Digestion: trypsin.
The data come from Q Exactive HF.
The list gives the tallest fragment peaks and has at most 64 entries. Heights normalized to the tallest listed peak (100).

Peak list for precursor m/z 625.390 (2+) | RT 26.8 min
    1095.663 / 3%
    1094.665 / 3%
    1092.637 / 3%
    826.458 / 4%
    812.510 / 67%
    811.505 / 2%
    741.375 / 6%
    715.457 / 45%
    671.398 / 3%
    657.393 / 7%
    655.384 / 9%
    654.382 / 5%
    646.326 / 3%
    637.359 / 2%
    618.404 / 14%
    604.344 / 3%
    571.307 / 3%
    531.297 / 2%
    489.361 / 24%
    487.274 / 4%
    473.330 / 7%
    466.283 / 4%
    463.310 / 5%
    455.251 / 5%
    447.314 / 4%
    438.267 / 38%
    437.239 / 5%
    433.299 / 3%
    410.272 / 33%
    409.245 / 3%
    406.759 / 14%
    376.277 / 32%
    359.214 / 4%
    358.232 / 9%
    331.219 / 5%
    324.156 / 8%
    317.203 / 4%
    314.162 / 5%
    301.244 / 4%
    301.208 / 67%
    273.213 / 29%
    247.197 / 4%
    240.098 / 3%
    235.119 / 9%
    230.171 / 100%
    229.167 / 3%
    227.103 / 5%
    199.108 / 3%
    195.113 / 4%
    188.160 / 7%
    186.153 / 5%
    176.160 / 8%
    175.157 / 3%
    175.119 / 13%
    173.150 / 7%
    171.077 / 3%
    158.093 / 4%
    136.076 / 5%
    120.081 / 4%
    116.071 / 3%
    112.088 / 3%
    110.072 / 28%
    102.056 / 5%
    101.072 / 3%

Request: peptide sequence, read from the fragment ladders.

With m/z 625.390 and charge 2+, the precursor has a neutral mass of 1248.765 Da.

y series, read from the C-terminus, beginning at water plus a proton (19.018):
y1 376.277: +357.259 = K(+229.16)
y2 489.361: +113.084 = L/I
y3 618.404: +129.043 = E
y4 715.457: +97.053 = P
y5 812.510: +97.053 = P
Remainder from the last y ion to MH+: 437.26 = maybe A + H, after taking off the terminal +229.16; order not shown

Start at 1.007 (a proton) and follow the b series from the N-terminus:
b1 301.208: +300.201 = A with the terminal +229.16
b2 438.267: +137.059 = H

The match is (+229.16)-AHPPELK(+229.16) (calculated mass 1248.760 Da). The ladders do not distinguish L from I.

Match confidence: near certain, 99%
Assignments: 102.056 (immonium E); 110.072 (immonium H); 195.113 (PP internal); 199.108 (PE-CO internal); 227.103 (PE internal); 230.171 (tag ion); 235.119 (HP internal); 273.213 (a1); 301.208 (b1); 324.156 (PPE internal); 358.232 (y4²⁺); 376.277 (y1); 406.759 (y5²⁺); 410.272 (a2); 437.239 (PPEL internal); 438.267 (b2); 466.283 (y6-H2O²⁺); 489.361 (y2); 618.404 (y3); 715.457 (y4); 812.510 (y5)